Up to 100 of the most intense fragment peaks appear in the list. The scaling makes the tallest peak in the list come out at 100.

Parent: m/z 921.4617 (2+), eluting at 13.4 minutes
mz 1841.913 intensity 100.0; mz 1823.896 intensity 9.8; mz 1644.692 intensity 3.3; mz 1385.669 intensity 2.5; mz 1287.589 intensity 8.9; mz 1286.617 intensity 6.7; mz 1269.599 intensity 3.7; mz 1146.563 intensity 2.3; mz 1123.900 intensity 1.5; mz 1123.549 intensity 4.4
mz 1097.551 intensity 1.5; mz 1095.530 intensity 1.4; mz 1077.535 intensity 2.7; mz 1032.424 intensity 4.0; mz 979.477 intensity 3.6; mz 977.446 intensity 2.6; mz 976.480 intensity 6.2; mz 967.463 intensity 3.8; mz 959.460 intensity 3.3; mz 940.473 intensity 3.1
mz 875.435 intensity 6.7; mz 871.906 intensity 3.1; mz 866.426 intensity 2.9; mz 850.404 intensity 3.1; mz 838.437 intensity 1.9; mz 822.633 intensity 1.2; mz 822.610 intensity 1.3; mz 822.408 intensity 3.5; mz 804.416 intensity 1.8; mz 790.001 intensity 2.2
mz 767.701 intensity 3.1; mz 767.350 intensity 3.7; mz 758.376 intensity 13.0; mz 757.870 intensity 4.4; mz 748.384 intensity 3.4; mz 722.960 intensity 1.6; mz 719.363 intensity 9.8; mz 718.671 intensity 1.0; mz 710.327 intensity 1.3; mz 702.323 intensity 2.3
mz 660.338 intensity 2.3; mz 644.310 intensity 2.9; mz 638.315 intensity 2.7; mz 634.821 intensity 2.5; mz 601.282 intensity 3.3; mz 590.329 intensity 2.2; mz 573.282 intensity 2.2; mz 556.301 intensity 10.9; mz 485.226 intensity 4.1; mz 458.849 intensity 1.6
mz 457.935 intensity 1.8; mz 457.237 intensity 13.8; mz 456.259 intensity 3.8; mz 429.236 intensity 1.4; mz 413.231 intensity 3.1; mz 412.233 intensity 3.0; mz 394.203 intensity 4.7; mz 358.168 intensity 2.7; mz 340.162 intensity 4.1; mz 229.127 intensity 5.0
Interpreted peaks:
- b4, 457.24
- b5, 556.30
- b6, 719.36
- y7, 875.44
- y10, 1286.62
- y8, 976.48
- y12^2+, 757.87
- y9, 1123.55
- b8, 967.46
- y10-NH3, 1269.60
- y8-NH3, 959.46
- y14^2+, 871.91
- y3, 412.23
- b7, 866.43
- b9-H2O, 1077.54
- y11, 1385.67
- y5, 660.34
- a7, 838.44
- a4, 429.24
- b9, 1095.53
Peptide call: VVEEVYFTQSTFHQK, 0.99
Modified residues: none | Calculated mass: 1840.8996 Da | Neutral mass: 1840.909 Da | Residues the ladder does not order: V2-E3, T11-F12, H13-K15

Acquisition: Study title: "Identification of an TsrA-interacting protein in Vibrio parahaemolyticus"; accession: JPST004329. Sample details: organism: Vibrio parahaemolyticus; strain: RIMD2210633. The proteins were cleaved with trypsin.